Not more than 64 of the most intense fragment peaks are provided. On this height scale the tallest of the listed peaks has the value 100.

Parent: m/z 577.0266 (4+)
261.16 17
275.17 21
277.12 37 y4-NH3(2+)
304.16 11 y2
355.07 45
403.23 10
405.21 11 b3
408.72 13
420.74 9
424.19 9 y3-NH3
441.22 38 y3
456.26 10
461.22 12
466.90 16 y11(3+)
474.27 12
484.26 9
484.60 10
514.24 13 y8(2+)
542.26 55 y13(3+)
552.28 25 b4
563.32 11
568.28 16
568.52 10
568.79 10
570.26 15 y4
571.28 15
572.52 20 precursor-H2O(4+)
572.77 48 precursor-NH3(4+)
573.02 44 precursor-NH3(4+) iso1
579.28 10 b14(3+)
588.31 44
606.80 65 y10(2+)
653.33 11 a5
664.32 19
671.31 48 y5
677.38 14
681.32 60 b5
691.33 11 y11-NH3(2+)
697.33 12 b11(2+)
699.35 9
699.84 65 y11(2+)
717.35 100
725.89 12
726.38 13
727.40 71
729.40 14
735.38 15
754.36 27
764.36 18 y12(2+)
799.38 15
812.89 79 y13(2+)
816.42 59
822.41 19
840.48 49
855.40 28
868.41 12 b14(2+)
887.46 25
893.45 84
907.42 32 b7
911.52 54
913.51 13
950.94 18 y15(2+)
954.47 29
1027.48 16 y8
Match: KFEFEPEWGKDLQTEHER [0.99]
Modified residues: none; Elemental formula: C104H149N27O33; Calculated mass: 2304.0811 Da; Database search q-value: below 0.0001; Protein: Asparagine--tRNA ligase (asnS, Q1DA04); Stretches of unproven order: K1-E3, G9-K10, L12-Q13, E17-R18
Probable co-eluting peptide: KIQDLELAVENAQGAK/3 at m/z 576.32, with y3 275.17, y4 403.23, y5 474.27, y6 588.31, y7 717.35, b6 727.40, y8 816.42, b7 840.48, y9 887.46, b8 911.52

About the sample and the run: The sample under study is from Myxococcus xanthus DK 1622. Sample conditions: strain: DK1622 background; material: cells. Protein digestion was performed with trypsin. Precursors were fragmented using HCD; instrument: Orbitrap Exploris 480.